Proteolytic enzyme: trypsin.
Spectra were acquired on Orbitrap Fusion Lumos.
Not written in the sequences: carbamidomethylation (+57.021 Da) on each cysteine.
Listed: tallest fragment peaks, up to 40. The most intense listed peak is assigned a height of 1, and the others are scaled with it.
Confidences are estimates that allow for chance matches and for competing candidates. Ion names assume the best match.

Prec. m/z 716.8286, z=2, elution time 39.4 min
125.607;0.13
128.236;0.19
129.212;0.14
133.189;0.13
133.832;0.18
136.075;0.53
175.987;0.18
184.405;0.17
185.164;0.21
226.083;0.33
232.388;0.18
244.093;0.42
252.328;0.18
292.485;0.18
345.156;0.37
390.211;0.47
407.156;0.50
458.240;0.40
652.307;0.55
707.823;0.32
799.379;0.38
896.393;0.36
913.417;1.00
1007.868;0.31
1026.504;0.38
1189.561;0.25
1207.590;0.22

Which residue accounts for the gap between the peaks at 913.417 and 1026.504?
The spacing comes out at 113.087. That corresponds to leucine or isoleucine (L/I), residue mass 113.084.

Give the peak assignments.
390.211 y3 | 652.307 y5 | 799.379 y6 | 913.417 y7 | 1026.504 y8 | 1189.561 y9 | 244.093 b2 | 407.156 b3 | 896.393 y7-NH3 | 226.083 b2-H2O | 707.823 p-H2O++ | 136.075 immonium Y

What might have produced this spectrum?
QDYINFFDTNR (99%)